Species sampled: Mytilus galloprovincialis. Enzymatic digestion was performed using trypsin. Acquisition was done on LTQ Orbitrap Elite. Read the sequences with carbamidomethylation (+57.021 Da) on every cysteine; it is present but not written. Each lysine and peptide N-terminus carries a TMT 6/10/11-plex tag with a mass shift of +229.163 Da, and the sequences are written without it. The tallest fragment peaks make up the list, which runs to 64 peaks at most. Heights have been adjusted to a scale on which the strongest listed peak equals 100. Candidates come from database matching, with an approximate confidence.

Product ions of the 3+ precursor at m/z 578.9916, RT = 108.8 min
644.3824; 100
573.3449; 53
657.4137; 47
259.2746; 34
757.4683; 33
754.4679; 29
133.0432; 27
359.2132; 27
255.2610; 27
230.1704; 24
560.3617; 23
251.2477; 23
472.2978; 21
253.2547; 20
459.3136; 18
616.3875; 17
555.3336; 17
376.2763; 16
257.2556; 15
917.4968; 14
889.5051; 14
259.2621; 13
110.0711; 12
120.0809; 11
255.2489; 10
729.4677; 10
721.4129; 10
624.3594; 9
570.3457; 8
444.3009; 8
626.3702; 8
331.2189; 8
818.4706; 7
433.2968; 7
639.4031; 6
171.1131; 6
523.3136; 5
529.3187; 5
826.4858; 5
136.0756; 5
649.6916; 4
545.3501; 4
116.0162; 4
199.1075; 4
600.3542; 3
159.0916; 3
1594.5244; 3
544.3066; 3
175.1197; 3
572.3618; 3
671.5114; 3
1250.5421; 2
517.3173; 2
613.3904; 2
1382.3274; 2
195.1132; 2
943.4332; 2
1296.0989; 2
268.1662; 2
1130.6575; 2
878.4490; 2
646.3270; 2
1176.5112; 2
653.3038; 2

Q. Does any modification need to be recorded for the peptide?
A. Modified: yes (oxidation on M10).

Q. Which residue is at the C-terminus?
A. It is lysine (K).

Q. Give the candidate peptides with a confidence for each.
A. EITALCPPTM[Oxidation]K 99%

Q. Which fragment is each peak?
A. immonium C(cam) (133.0432), internal PT-CO (171.1131), internal PP (195.1132), internal PT (199.1075), cleaved tag (230.1704), a1 (331.2189), b1 (359.2132), y1 (376.2763), a2 (444.3009), y2-CH4SO (459.3136), b2 (472.2978), y2 (523.3136), a3 (545.3501), b3-H2O (555.3336), y3-CH4SO (560.3617), b3 (573.3449), a4 (616.3875), y3 (624.3594), b4-H2O (626.3702), b4 (644.3824), y4-CH4SO (657.4137), y4 (721.4129), a5 (729.4677), y5-CH4SO (754.4679), b5 (757.4683), y5 (818.4706), a6 (889.5051), b6 (917.4968)

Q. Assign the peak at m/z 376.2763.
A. The ion y1 accounts for m/z 376.2763: the last residue (K), charge 1+.

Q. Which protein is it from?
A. Actin beta/gamma 1 (MGAL_10B046341, A0A8B6ERS1), residues 317 to 327.